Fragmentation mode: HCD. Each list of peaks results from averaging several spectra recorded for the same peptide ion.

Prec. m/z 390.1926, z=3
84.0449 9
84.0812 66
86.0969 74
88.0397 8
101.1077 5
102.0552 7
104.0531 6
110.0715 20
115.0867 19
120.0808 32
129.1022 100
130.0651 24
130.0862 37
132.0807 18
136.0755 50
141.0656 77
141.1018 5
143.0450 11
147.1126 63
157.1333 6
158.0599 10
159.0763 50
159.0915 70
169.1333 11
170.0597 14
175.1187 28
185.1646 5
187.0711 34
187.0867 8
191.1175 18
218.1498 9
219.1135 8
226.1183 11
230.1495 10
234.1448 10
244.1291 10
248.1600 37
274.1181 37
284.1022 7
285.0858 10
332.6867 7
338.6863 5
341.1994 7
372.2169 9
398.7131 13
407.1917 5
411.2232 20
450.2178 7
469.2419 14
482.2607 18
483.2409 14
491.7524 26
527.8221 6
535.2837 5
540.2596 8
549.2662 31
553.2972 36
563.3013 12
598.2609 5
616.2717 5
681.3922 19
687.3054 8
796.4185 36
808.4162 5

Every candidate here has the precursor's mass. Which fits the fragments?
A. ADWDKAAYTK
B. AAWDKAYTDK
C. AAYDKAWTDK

Answer: A (ADWDKAAYTK).

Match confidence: confident, 99%
Peak annotations: 129.1022 -> y1-18; 159.0915 -> immonium W; 84.0812 -> immonium K-17; 147.1126 -> y1; 159.0763 -> a2; 136.0755 -> immonium Y; 130.0862 -> y1-17; 248.1600 -> y2; 553.2972 -> y5; 796.4185 -> y7; 187.0711 -> b2; 549.2662 -> y9^2+; 491.7524 -> y8^2+; 411.2232 -> y3; 681.3922 -> y6; 482.2607 -> y4; 483.2409 -> y8-17^2+; 398.7131 -> y7^2+; 230.1495 -> y2-18; 244.1291 -> internal-DK; 88.0397 -> immonium D; 687.3054 -> b6; 540.2596 -> y9-18^2+; 341.1994 -> y6^2+; 332.6867 -> y6-17^2+; 407.1917 -> internal-AAYT; 101.1077 -> immonium K; 535.2837 -> y5-18; 616.2717 -> b5; 598.2609 -> b5-18